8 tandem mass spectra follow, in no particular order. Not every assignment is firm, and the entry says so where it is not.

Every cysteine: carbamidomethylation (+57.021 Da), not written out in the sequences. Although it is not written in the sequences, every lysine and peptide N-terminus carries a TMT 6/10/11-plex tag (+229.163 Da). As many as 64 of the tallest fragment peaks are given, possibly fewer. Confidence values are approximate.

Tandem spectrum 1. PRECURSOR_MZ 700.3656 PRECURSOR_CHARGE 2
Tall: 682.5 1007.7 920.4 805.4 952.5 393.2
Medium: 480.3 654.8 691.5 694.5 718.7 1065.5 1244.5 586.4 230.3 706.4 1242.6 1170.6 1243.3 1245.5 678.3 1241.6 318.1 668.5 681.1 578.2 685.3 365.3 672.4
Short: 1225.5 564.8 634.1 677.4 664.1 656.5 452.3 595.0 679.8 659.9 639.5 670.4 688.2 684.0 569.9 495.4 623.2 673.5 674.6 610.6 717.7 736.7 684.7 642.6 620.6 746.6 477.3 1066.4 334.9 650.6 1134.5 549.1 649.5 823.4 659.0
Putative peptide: YSPEVFICR
Probability: 99%
Mods: only the fixed ones | Elemental formula: C61[13C]4H99N14[15N]O17S | Theoretical neutral mass: 1398.7169 Da | Protein: eIF-2-alpha kinase activator GCN1 (GCN1, P33892) | Neutral mass: 1398.717 Da
Fragment assignments: 318.1 is y(2)-NH3 | 365.3 is a(1) | 393.2 is b(1) | 452.3 is a(2) | 480.3 is b(2) | 677.4 is y(5)-NH3 | 678.3 is a(4) | 691.5 is precursor-H2O++ | 694.5 is y(5) | 706.4 is b(4) | 805.4 is b(5) | 823.4 is y(6) | 920.4 is y(7) | 952.5 is b(6) | 1007.7 is y(8) | 1065.5 is b(7) | 1066.4 is b(7) M+1 | 1225.5 is b(8)

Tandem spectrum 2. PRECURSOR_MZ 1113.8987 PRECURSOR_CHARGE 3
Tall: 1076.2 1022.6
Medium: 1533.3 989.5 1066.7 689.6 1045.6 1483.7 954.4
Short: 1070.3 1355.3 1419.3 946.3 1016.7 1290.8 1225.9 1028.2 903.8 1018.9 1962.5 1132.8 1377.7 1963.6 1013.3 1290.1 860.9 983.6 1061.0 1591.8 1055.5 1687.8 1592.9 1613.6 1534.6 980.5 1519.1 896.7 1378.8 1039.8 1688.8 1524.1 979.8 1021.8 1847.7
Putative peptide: WIFQKTDGKDEDLWEEQEVCP
Probability: 99%
Mods: only the fixed ones | Elemental formula: C142[13C]12H230N31[15N]3O46S | Theoretical neutral mass: 3338.6738 Da | Protein: Uncharacterized protein YGR017W (YGR017W, P53210) | Neutral mass: 3338.674 Da
Fragment assignments: 689.6 is b(7)++ | 946.3 is b(17)+++ | 954.4 is b(10)++ | 989.5 is b(18)+++ | 1018.9 is b(11)++ | 1022.6 is b(19)+++ | 1066.7 is b(12)-H2O++ | 1076.2 is y(8) or b(12)++ | 1132.8 is b(13)++ | 1225.9 is b(14)++ | 1290.1 is b(15)++ | 1377.7 is b(7) | 1378.8 is b(7) M+1 | 1483.7 is b(18)++ | 1533.3 is b(19)++ | 1962.5 is y(14) | 1963.6 is y(14) M+1

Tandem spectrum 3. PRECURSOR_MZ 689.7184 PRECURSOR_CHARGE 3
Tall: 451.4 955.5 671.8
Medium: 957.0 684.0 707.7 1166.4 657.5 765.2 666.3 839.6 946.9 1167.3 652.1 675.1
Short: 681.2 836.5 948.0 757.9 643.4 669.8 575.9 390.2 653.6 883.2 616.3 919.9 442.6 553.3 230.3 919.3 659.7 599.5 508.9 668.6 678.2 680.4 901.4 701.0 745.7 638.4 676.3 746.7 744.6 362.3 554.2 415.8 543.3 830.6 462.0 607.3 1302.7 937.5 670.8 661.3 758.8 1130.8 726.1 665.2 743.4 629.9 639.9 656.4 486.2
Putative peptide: CYIVATNDAGLKQR
Probability: 99%
Mods: only the fixed ones | Elemental formula: C84[13C]8H153N23[15N]2O26S | Theoretical neutral mass: 2066.1348 Da | Protein: rRNA-processing protein FCF1 (FCF1, Q05498) | Neutral mass: 2066.133 Da
Fragment assignments: 362.3 is a(1) | 390.2 is b(1) | 415.8 is y(5)++ | 451.4 is y(6)++ | 508.9 is y(7)++ | 553.3 is b(2) | 616.3 is y(9)++ | 638.4 is a(3) | 652.1 is y(10)++ | 666.3 is b(3) | 684.0 is precursor-H2O+++ | 757.9 is y(12)++ | 765.2 is b(4) | 836.5 is b(5) | 839.6 is y(13)++ | 883.2 is b(12)++ | 901.4 is y(6) | 937.5 is b(6) | 946.9 is b(13)++ | 1130.8 is y(8) | 1166.4 is b(8) | 1167.3 is b(8) M+1 | 1302.7 is y(10)

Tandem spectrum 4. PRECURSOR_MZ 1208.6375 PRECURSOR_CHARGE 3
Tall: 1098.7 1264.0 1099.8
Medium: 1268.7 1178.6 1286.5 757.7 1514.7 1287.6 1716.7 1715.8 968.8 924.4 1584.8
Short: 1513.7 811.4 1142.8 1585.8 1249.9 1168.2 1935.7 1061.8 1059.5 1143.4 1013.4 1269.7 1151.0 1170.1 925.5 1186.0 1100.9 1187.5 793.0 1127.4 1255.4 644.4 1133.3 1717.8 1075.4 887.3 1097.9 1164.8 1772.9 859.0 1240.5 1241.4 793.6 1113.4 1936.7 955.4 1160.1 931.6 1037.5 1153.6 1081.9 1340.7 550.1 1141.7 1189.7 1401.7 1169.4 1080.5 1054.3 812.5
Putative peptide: no confident match
Neutral mass: 3622.891 Da

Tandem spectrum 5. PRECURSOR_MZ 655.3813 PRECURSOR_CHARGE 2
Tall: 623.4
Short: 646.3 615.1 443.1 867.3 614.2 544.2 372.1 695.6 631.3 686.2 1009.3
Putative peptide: unassigned
Neutral mass: 1308.748 Da

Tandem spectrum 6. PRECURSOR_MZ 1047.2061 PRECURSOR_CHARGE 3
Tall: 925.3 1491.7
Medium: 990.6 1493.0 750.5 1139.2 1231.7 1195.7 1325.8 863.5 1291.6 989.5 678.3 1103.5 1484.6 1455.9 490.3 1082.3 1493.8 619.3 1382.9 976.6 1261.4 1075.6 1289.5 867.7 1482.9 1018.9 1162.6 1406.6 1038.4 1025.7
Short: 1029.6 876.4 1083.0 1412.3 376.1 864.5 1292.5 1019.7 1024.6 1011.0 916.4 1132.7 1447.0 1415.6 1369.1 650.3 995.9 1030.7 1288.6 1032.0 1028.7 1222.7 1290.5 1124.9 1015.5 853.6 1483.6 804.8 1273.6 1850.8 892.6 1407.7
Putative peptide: SSCNPTNLWSKDEDALLMENK
Probability: 99%
Mods: only the fixed ones | Elemental formula: C126[13C]12H222N31[15N]3O44S2 | Theoretical neutral mass: 3138.5934 Da | Protein: Transcriptional regulatory protein DOT6 (DOT6, P40059) | Neutral mass: 3138.596 Da
Fragment assignments: 490.3 is y(2) | 619.3 is y(3) | 650.3 is a(4) | 678.3 is b(4) | 750.5 is y(4) | 863.5 is y(5) | 864.5 is y(5) M+1 | 867.7 is b(11)++ | 876.4 is b(6) | 925.3 is b(12)++ | 976.6 is y(6) | 989.5 is b(13)++ | 990.6 is b(7) | 1018.9 is y(13)++ | 1029.6 is y(7)-H2O | 1030.7 is y(7)-H2O M+1 | 1038.4 is b(14)-H2O++ or b(14)-NH3++ | 1075.6 is y(14)++ | 1082.3 is b(15)++ | 1103.5 is b(8) | 1132.7 is y(15)++ | 1139.2 is b(16)++ | 1162.6 is y(8) | 1195.7 is b(17)++ | 1222.7 is y(17)-H2O++ | 1231.7 is y(17)++ | 1261.4 is b(18)++ | 1273.6 is y(9)-H2O | 1288.6 is y(18)++ | 1289.5 is b(9) | 1290.5 is b(9) M+1 | 1291.6 is y(9) | 1292.5 is y(9) M+1 | 1325.8 is b(19)++ | 1382.9 is b(20)++ | 1406.6 is y(10) | 1407.7 is y(10) M+1 | 1412.3 is y(20)++ | 1850.8 is y(12)

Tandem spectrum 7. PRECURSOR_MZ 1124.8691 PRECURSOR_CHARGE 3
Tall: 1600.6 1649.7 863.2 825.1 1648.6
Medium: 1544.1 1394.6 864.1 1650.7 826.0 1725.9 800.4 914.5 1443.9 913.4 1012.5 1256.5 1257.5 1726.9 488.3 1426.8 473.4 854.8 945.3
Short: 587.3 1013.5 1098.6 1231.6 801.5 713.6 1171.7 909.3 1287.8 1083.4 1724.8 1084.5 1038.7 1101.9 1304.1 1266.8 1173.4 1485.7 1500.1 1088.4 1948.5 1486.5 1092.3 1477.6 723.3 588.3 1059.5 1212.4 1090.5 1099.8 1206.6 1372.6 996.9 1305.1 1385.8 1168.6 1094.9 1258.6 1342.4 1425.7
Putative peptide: unknown
Neutral mass: 3371.585 Da

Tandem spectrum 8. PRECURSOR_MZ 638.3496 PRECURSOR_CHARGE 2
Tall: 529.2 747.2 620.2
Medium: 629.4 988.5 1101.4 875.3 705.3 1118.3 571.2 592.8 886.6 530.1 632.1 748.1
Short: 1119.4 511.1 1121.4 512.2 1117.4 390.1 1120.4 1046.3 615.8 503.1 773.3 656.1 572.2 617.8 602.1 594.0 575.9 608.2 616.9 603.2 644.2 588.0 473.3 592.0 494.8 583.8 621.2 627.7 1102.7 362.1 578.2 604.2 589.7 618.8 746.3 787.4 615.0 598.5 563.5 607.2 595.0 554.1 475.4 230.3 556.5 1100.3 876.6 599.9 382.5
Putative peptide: CLEDQLLR
Probability: 99%
Mods: only the fixed ones | Elemental formula: C51[13C]4H95N14[15N]O17S | Theoretical neutral mass: 1274.6856 Da | Protein: Palmitoyltransferase PFA3 (PFA3, P42836) | Neutral mass: 1274.685 Da
Fragment assignments: 362.1 is a(1) | 390.1 is b(1) | 503.1 is b(2) | 529.2 is y(4) | 530.1 is y(4) M+1 | 629.4 is precursor-H2O++ | 632.1 is b(3) | 644.2 is y(5) | 747.2 is b(4) | 748.1 is b(4) M+1 | 773.3 is y(6) | 875.3 is b(5) | 886.6 is y(7) | 988.5 is b(6) | 1101.4 is b(7)

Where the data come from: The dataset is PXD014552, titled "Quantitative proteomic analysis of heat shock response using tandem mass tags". The sample was prepared from Saccharomyces cerevisiae. Yeast proteome changes during the heat shock response were quantified with TMT 2-plex labelling to assess the precision of peptide-level quantitation using multinotch MS3. Each labelled mix combines two conditions, was fractionated by basic-pH reversed-phase chromatography, and was analysed as a series of fractions; three such experiments were run. Reduction (TCEP), alkylation (iodoacetamide), chloroform-methanol cleanup, trypsin digestion, Sep-Pak desalting, TMT 2-plex labelling, basic-pH C18 fractionation into super-fractions, nano-LC C18 on Orbitrap Fusion/Lumos with CID MS2 ion trap and SPS-HCD MS3 (multinotch). The fragment scans are low resolution (about ±0.5 m/z).